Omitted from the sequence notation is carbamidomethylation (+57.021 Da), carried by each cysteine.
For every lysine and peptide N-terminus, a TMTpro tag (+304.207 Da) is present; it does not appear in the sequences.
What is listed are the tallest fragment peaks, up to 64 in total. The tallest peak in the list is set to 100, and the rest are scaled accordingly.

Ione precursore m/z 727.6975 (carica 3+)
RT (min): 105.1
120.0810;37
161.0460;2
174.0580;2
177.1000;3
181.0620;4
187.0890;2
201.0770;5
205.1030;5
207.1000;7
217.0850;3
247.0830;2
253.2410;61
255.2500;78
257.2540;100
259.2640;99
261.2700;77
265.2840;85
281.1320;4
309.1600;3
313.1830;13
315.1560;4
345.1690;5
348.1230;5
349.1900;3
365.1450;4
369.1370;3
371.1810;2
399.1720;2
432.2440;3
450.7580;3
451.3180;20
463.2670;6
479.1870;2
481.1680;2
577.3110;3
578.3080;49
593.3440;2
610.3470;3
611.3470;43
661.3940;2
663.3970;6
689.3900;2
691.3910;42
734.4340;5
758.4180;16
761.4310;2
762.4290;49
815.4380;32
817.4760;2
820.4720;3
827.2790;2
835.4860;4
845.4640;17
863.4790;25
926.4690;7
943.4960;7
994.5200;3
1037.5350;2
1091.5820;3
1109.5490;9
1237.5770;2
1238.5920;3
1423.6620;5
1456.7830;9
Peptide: TGDIATMDEQGFCK [0.99]
Chemical formula: C80[13C]14H151N19[15N]4O31S2; Precursor error: -1.5 ppm; Explained intensity: 38%; Cleavages seen: 11 of 13
Peaks accounted for: 120.0810 (imm F), 348.1230 (TMD internal), 451.3180 (y1), 578.3080 (b3), 611.3470 (y2), 663.3970 (a4), 691.3910 (b4), 734.4340 (a5), 758.4180 (y3), 762.4290 (b5), 815.4380 (y4), 835.4860 (a6), 845.4640 (b6-H2O), 863.4790 (b6), 926.4690 (y5-NH3), 943.4960 (y5), 994.5200 (b7), 1109.5490 (b8), 1238.5920 (b9), 1423.6620 (b11)

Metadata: The sample under study is from Cricetulus griseus. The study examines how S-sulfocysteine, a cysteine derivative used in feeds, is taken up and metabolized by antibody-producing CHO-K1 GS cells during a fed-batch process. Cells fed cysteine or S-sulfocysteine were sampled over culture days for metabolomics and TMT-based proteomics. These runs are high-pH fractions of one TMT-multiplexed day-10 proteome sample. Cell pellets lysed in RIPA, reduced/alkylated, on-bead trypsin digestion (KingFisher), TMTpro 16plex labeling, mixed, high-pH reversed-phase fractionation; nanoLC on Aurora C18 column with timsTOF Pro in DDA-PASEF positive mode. Protein digestion was performed with trypsin. Mass spectrometer: timsTOF Pro.